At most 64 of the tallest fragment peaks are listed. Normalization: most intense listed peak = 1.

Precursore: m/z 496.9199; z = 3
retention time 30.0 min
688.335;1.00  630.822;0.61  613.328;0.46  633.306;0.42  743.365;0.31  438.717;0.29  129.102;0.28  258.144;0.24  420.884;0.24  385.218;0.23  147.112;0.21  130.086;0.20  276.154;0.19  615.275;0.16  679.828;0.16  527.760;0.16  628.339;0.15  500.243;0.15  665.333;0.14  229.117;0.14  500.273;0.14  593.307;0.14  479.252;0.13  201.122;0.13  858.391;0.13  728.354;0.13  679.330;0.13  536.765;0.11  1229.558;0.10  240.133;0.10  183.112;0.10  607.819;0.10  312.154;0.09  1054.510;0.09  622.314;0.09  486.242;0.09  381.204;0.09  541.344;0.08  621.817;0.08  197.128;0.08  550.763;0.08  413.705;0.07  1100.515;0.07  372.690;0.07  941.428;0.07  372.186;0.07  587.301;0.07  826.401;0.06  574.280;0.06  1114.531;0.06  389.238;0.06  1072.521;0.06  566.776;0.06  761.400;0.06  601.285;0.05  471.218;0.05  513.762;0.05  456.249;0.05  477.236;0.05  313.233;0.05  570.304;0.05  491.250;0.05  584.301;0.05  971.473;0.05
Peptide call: LDLRDDKDT[Formyl]IEK (prob. 0.90)
Modified residues: formylation on T9
Chemical formula: C62H105N17O25
Monoisotopic mass: 1487.7468 Da
Error: -6.0 ppm
Share of listed intensity explained: 68%
Cleavages seen: 10 of 11
Observed mass: 1487.738 Da
Residues the ladder does not order: R4-D5
Peaks accounted for: {"y11²⁺": 688.34, "y10²⁺": 630.82, "b5": 613.33, "y5": 633.31, "y7²⁺": 438.72, "y1-H2O": 129.10, "y2-H2O": 258.14, "y10³⁺": 420.88, "int DLR": 385.22, "y1": 147.11, "y1-NH3": 130.09, "y2": 276.15, "y11-NH3²⁺": 679.83, "int DLRD": 500.24, "b2": 229.12, "y4-H2O": 500.27, "a2": 201.12, "b6": 728.35, "y11-H2O²⁺": 679.33, "y10-NH3²⁺": 622.31, "b8²⁺": 486.24, "y6²⁺": 381.20, "y10-H2O²⁺": 621.82, "b9²⁺": 550.76, "b9": 1100.52, "y6-NH3²⁺": 372.69, "y9²⁺": 574.28, "y3": 389.24, "a9": 1072.52, "y6": 761.40, "b8-H2O²⁺": 477.24, "precursor-NH3³⁺": 491.25, "b8": 971.47}

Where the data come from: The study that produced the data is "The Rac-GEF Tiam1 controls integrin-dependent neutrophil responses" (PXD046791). The material is from Mus musculus. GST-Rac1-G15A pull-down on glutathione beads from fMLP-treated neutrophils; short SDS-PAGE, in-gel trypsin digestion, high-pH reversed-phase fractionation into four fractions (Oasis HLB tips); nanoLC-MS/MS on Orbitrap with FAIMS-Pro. The sample: material: neutrophils; treatment: fMLP; bait GST-Rac1-G15A; extract: GST-Rac1-G15A pull-down, high-pH reversed-phase fractions. Enzyme: trypsin. Mass spectrometer Orbitrap Fusion Lumos, fragmentation HCD.